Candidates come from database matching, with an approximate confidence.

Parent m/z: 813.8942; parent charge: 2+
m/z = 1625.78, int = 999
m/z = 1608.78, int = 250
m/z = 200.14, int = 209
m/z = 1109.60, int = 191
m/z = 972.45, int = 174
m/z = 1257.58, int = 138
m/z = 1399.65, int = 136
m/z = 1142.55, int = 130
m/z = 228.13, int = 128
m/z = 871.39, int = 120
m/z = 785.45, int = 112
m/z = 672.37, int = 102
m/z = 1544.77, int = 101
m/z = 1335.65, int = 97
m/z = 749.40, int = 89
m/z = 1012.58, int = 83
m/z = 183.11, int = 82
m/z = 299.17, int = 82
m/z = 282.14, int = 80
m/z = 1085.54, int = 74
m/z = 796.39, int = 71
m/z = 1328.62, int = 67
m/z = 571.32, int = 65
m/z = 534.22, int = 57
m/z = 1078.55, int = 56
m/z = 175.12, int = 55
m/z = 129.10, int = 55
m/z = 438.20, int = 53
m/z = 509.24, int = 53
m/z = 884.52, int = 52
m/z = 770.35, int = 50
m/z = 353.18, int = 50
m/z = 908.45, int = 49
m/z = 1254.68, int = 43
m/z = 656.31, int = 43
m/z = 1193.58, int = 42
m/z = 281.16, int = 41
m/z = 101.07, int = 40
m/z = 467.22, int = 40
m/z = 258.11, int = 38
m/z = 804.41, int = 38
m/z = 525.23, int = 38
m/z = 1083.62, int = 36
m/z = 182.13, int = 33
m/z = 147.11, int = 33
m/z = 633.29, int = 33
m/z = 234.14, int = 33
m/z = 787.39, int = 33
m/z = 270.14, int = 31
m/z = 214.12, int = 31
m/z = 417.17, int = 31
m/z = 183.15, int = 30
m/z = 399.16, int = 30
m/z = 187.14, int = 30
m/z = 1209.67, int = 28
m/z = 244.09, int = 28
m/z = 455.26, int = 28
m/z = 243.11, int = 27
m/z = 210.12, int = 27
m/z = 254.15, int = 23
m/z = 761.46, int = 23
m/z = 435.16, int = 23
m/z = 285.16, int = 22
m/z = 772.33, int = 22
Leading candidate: QVAADGLTTNFAGM[Oxidation]SK
Est. probability: 0.99
Modifications: oxidation on M14
Calculated mass: 1625.7719 Da
Precursor mass error: +1.2 ppm
Matched intensity: 43%
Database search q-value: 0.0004
Measured neutral mass: 1625.774 Da
Residues whose order the peaks leave open: Q1-V2, G13-M14
Peak annotations:
m/z = 1625.78, int = 999, label = ?
m/z = 1608.78, int = 250, label = ?
m/z = 200.14, int = 209, label = a(2)
m/z = 1109.60, int = 191, label = ?
m/z = 972.45, int = 174, label = y(9)
m/z = 1257.58, int = 138, label = y(12)
m/z = 1399.65, int = 136, label = y(14)
m/z = 1142.55, int = 130, label = y(11)
m/z = 228.13, int = 128, label = b(2)
m/z = 871.39, int = 120, label = y(8)
m/z = 785.45, int = 112, label = ?
m/z = 672.37, int = 102, label = ?
m/z = 1544.77, int = 101, label = ?
m/z = 1335.65, int = 97, label = y(14)-CH4SO
m/z = 749.40, int = 89, label = ?
m/z = 1012.58, int = 83, label = ?
m/z = 183.11, int = 82, label = ?
m/z = 299.17, int = 82, label = b(3)
m/z = 282.14, int = 80, label = b(3)-NH3
m/z = 1085.54, int = 74, label = y(10)
m/z = 796.39, int = 71, label = ?
m/z = 1328.62, int = 67, label = y(13)
m/z = 571.32, int = 65, label = ?
m/z = 534.22, int = 57, label = ?
m/z = 1078.55, int = 56, label = y(11)-CH4SO
m/z = 175.12, int = 55, label = ?
m/z = 129.10, int = 55, label = y(1)-H2O
m/z = 438.20, int = 53, label = y(4)
m/z = 509.24, int = 53, label = y(5)
m/z = 884.52, int = 52, label = ?
m/z = 770.35, int = 50, label = y(7)
m/z = 353.18, int = 50, label = b(4)-NH3
m/z = 908.45, int = 49, label = y(9)-CH4SO
m/z = 1254.68, int = 43, label = ?
m/z = 656.31, int = 43, label = y(6)
m/z = 1193.58, int = 42, label = y(12)-CH4SO
m/z = 281.16, int = 41, label = b(3)-H2O
m/z = 101.07, int = 40, label = a(1)
m/z = 467.22, int = 40, label = b(5)-H2O
m/z = 258.11, int = 38, label = int. AAD
m/z = 804.41, int = 38, label = ?
m/z = 525.23, int = 38, label = b(6)-NH3
m/z = 1083.62, int = 36, label = ?
m/z = 182.13, int = 33, label = ?
m/z = 147.11, int = 33, label = y(1)
m/z = 633.29, int = 33, label = ?
m/z = 234.14, int = 33, label = y(2)
m/z = 787.39, int = 33, label = ?
m/z = 270.14, int = 31, label = ?
m/z = 214.12, int = 31, label = ?
m/z = 417.17, int = 31, label = ?
m/z = 183.15, int = 30, label = ?
m/z = 399.16, int = 30, label = ?
m/z = 187.14, int = 30, label = ?
m/z = 1209.67, int = 28, label = ?
m/z = 244.09, int = 28, label = int. ADG
m/z = 455.26, int = 28, label = ?
m/z = 243.11, int = 27, label = ?
m/z = 210.12, int = 27, label = b(2)-H2O
m/z = 254.15, int = 23, label = ?
m/z = 761.46, int = 23, label = ?
m/z = 435.16, int = 23, label = ?
m/z = 285.16, int = 22, label = ?
m/z = 772.33, int = 22, label = ?

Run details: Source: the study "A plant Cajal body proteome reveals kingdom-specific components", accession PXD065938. The origin of the sample is Nicotiana benthamiana. Digested with trypsin. Processing: isotope clusters collapsed and converted to charge 1; other peaks left as measured.